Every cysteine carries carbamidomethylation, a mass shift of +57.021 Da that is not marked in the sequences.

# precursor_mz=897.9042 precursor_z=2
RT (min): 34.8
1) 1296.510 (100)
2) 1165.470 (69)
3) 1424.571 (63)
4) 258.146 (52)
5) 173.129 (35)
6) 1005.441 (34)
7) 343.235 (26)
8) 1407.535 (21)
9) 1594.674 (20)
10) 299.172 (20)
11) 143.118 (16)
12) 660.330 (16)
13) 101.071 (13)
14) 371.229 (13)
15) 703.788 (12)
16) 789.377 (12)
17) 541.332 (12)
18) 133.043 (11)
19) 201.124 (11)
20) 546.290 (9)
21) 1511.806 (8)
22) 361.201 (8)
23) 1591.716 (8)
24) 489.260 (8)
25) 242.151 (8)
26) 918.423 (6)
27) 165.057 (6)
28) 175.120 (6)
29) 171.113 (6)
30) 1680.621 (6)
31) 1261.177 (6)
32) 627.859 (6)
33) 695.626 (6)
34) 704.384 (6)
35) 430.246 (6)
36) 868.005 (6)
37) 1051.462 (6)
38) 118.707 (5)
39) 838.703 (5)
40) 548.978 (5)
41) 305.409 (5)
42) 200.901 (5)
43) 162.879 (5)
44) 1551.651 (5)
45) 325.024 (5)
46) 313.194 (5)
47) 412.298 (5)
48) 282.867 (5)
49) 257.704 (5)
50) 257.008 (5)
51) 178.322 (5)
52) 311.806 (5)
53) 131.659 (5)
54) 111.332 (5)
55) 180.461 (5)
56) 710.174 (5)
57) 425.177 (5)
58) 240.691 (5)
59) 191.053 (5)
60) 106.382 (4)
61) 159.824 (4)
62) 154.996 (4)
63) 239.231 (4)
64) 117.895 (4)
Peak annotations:
m/z 175.12: y1
m/z 361.20: y2
m/z 489.26: y4
m/z 660.33: y6
m/z 789.38: y7
m/z 918.42: y8
m/z 1005.44: y9
m/z 1165.47: y10
m/z 1296.51: y11
m/z 1424.57: y12
m/z 1594.67: y14
m/z 201.12: b2
m/z 258.15: b3
m/z 371.23: b4
m/z 1407.54: y12-NH3
m/z 703.79: y12-H2O²⁺
m/z 173.13: a2
m/z 343.24: a4
m/z 143.12: int. LG-CO
m/z 171.11: int. LG
m/z 242.15: int. IQ
m/z 299.17: int. GIQ
m/z 101.07: immonium Q
m/z 133.04: immonium C(cam)
Potential peptides:
1) SLGIQMCSEENGGAWR: 99%
Monoisotopic mass: 1793.7825 Da
Precursor mass error: +6.3 ppm
Protein match: Thyroglobulin (TG, P01266)
Location: 2029-2044
Measured neutral mass: 1793.794 Da
Order taken from the database: S1-L2, N11-G12, G13-A14

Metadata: Sample from Homo sapiens. Spectra were acquired by HCD fragmentation.